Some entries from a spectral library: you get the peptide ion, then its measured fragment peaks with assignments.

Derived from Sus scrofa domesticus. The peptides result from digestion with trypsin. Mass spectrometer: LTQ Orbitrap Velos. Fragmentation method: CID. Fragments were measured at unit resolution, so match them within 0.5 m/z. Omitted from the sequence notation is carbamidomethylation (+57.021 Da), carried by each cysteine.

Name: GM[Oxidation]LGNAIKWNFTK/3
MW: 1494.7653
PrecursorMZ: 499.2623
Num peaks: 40
188.04 78
205.09 90 b2
237.59 26
254.29 34
318.53 45
348.09 27
395.65 29
403.99 33
427.02 52
443.15 24
453.28 30
459.09 79
462.33 30
466.55 91
467.31 37
468.83 35 y7++
496.32 27
506.07 35
509.61 24
553.65 25
554.97 40
565.99 41
569.18 81
575.79 34
580.93 26
590.14 352 y10++
590.78 24
594.05 33
635.14 65
644.11 24
646.59 999 y11++
662.39 46
674.23 32
675.49 51 b12++
677.46 26 y5-H2O
679.25 72
695.55 29 y5
712.68 34
823.58 45 y6
1145.63 24
Confidence in the match: firm

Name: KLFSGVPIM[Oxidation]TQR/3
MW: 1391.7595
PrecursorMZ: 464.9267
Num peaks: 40
175.10 457 y1
246.01 212
274.28 636
275.25 263
294.01 884
302.62 238
307.63 173
308.39 347
331.60 368
343.72 551
352.35 211
357.98 275
366.50 192
372.53 304
373.50 189
381.37 318 y6++
387.49 374
394.12 176
412.31 162
415.14 263
419.53 159
421.62 190
432.35 194
481.48 182
487.16 165
494.89 487
533.11 164
547.39 723
548.32 182
596.86 158
615.45 999
616.51 317
632.54 369 b6
648.53 273
662.48 907
663.42 357
664.51 212
714.59 259
761.49 440 y6
762.58 210 y6 13C
Confidence in the match: good

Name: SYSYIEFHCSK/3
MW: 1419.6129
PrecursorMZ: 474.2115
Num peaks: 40
136.09 14
160.13 26
178.10 22
205.06 11
223.12 322 a2
224.25 22
251.18 133 b2
252.13 20
303.69 10
334.14 11
338.30 17
339.71 29 y5++
340.60 11
348.01 11
363.49 11
394.56 12
395.66 13
396.38 17
421.24 14
437.32 15
509.24 11
518.54 24
525.23 10
531.32 34 y4
532.46 19
542.29 40 y8++
542.97 34
560.75 12
576.77 58
577.58 31
581.59 26
585.99 999 y9++
586.95 114
588.02 15
625.77 34
656.81 17
658.63 27 y10-H2O++
667.53 11
678.62 15
807.48 23 y6
Confidence in the match: firm

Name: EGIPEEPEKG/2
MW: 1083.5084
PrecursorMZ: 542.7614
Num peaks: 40
169.04 55
187.07 88 b2
199.20 25
204.24 35 y2
227.06 80
254.30 134
272.11 57
274.48 23
282.18 60 b3-H2O
300.37 116 b3
355.49 43
356.28 195
357.25 38
381.53 27
384.63 49
393.41 999 y7++
394.36 69
430.35 280 y4
431.36 40 y4 13C
432.45 30
450.07 76
472.54 38
480.75 24
496.31 45
508.31 39 b5-H2O
559.42 96 y5
560.37 26 y5 13C
582.41 34
595.80 23
596.69 24
601.06 24
637.38 134 b6-H2O
644.01 26
655.37 36 b6
688.44 71 y6
689.48 43
710.47 81
785.47 890 y7
786.46 299 y7 13C
787.65 32
Confidence in the match: firm